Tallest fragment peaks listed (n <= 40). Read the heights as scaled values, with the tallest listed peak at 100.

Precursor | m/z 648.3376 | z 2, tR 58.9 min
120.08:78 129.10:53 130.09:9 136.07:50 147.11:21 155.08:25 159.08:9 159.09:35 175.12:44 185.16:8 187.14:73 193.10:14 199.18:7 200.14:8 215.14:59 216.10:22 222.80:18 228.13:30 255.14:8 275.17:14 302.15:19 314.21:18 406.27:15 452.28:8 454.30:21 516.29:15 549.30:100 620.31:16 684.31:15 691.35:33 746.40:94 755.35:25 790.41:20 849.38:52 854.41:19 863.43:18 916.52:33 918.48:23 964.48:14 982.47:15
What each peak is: {"imm. F": 120.08, "y(1)": 175.12, "a(2)": 187.14, "b(2)": 215.14, "b(3)": 314.21, "y(6)": 684.31, "y(7)-CH4SO": 691.35, "y(7)": 755.35, "y(8)-CH4SO": 790.41, "y(8)": 854.41, "y(9)-CH4SO": 918.48, "y(9)": 982.47}
Assignment: TLVQVASFAM(ox)GR (0.99)
PTMs: oxidation on M10 | Molecular formula: C56H94N16O17S | Precursor error: -7.5 ppm | Intensity explained: 36% | Bonds covered: 6 of 11 | Source protein: Cholesterol side-chain cleavage enzyme, mitochondrial (Cyp11a1, Q9QZ82) | Protein positions: 409-420 | Organism: Mus musculus

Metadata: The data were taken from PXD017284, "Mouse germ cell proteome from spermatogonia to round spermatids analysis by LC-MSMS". Derived from Mus musculus. Sample details: material: male germ cells; fraction: fraction 5. The digest was prepared with trypsin. Acquisition: HCD on Q Exactive HF.